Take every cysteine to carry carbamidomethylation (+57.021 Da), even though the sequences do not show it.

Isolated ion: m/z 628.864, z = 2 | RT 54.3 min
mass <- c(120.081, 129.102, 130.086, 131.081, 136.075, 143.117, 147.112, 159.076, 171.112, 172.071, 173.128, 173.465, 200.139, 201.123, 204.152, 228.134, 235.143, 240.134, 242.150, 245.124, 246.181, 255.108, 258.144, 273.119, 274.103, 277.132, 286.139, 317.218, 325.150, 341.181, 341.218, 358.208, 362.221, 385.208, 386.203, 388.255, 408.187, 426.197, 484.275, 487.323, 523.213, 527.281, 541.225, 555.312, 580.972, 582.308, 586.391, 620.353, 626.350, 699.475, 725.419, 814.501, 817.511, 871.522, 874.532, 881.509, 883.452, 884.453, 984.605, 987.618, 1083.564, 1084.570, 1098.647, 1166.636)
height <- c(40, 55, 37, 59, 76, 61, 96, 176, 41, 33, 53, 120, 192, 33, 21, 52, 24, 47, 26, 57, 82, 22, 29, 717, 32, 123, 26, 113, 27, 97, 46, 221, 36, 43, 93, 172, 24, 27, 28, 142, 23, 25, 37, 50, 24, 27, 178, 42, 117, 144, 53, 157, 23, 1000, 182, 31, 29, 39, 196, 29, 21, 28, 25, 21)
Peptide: TGNIGDIVVAAVK
Posterior probability: 99%
Matched intensity: 74% | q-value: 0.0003 | Measured neutral mass: 1255.713 Da | Order taken from the database: T1-G2
Ion assignments: y1 (147.112); y2 (246.181); y3 (317.218); y4 (388.255); y5 (487.323); y6 (586.391); y7 (699.475); y8 (814.501); y9 (871.522); y10 (984.605); y11 (1098.647); b2 (159.076); b3 (273.119); b4 (386.203); y1-H2O (129.102); y1-NH3 (130.086); b3-H2O (255.108); b5-NH3 (426.197); b6-NH3 (541.225); a2 (131.081); a3 (245.124); a4 (358.208); precursor-NH3 2+ (620.353); internal IG-CO (143.117); internal IG (171.112); internal GN (172.071); internal NI-CO (200.139); internal NI (228.134); internal VAA (242.150); internal IGD (286.139); internal VVAA (341.218); internal GDIV (385.208)

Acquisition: The proteins underwent trypsin digestion. Tandem mass spectra were obtained on Orbitrap Fusion by means of HCD fragmentation.